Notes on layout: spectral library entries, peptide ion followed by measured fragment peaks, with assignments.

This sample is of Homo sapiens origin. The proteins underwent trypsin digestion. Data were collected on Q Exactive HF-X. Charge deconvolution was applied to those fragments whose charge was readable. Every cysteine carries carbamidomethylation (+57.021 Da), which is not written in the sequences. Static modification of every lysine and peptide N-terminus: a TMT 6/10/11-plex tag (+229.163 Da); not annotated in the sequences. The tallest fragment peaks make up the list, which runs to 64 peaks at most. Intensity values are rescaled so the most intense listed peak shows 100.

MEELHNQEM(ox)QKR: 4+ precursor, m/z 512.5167
102.06 [6.7] "imm(E)"
110.07 [100.0] "imm(H)"
112.09 [2.1] "imm(R-17)"
132.08 [3.2]
158.09 [1.9] "y1-17"
166.06 [4.1]
175.12 [13.0] "y1"
214.51 [2.7]
214.52 [4.8]
223.16 [2.0] "int. LH-28"
230.17 [22.1] "whole tag"
234.12 [1.9]
243.11 [3.8] "int. NQ"
251.15 [3.7] "int. LH"
252.11 [4.8] "int. HN"
273.21 [2.8]
293.70 [3.3]
329.71 [1.8]
333.22 [2.9] "a1"
343.71 [1.7]
361.21 [11.6] "b1"
421.23 [3.2]
462.26 [7.2] "a2"
478.25 [1.7]
490.25 [32.8] "b2"
514.79 [3.0]
515.35 [2.7] "y2-17"
540.79 [3.4]
542.28 [1.8]
556.28 [6.2] "b7^2"
591.30 [23.3] "a3"
619.30 [80.1] "b3"
631.83 [2.1]
643.41 [3.6] "y3-17"
660.44 [3.8] "y3"
704.39 [10.4] "a4"
715.45 [3.9]
726.45 [2.3]
732.38 [39.5] "b4"
743.47 [10.1] "y4-64"
869.44 [10.6] "b5"
872.52 [7.2] "y5-64"
957.50 [2.2]
958.50 [2.3]
959.50 [5.9]
983.48 [7.8] "b6"
983.55 [3.2]
1000.51 [3.6]
1000.58 [23.3] "y6-64"
1029.57 [6.9]
1064.58 [2.7] "y6"
1094.56 [1.7]
1097.59 [14.7]
1114.62 [72.4] "y7-64"
1125.59 [6.4]
1163.60 [3.9]
1166.63 [1.9]
1178.62 [8.4] "y7"
1234.65 [10.4]
1251.68 [32.6] "y8-64"
1315.68 [3.7] "y8"
1364.76 [2.1] "y9-64"
1898.00 [5.2]
1983.05 [8.1]
Est. probability: 0.99

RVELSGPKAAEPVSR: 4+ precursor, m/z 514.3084
102.06 [18.3] "imm(E)"
110.07 [51.1]
112.09 [10.5] "imm(R-17)"
115.09 [7.6]
136.08 [6.7]
158.09 [9.6] "y1-17"
175.12 [48.5] "y1"
230.17 [79.7] "whole tag"
315.26 [11.8]
343.26 [37.7]
376.28 [23.9]
415.29 [6.4]
456.34 [26.4]
458.27 [27.5] "y4"
482.80 [7.8]
489.36 [6.5]
557.39 [13.5]
586.39 [11.7] "a3"
597.36 [12.7] "b3-17"
603.40 [18.7]
614.38 [13.8] "b3"
644.42 [6.3]
658.35 [8.4] "y6"
683.44 [7.5]
689.33 [32.0]
700.47 [100.0]
729.39 [8.2] "y7"
769.49 [10.4]
773.47 [10.4]
798.40 [17.0]
826.39 [14.6]
871.52 [7.4] "b6"
902.51 [7.5]
1054.64 [13.9]
1073.65 [8.2]
1166.65 [8.9]
1183.67 [6.1]
1187.65 [9.6]
1240.73 [6.3] "y10"
1256.67 [21.2]
1325.83 [10.7] "b8"
1327.76 [8.8] "y11"
1368.88 [7.5] "a9"
1396.87 [13.9] "b9"
1400.75 [6.1]
1441.84 [6.5]
1458.78 [7.6]
1466.91 [6.8]
1477.86 [7.7]
1483.78 [7.3]
1501.80 [11.8]
1510.90 [6.6]
1568.96 [10.8] "a11"
1596.95 [32.2] "b11"
1613.89 [8.5]
1694.01 [7.7] "b12"
1801.02 [30.0]
1819.03 [10.1]
1898.10 [45.5]
1939.12 [12.1]
1957.13 [72.6]
1975.15 [64.2]
2037.21 [7.4]
2054.22 [90.5] "precursor"
Est. probability: 0.99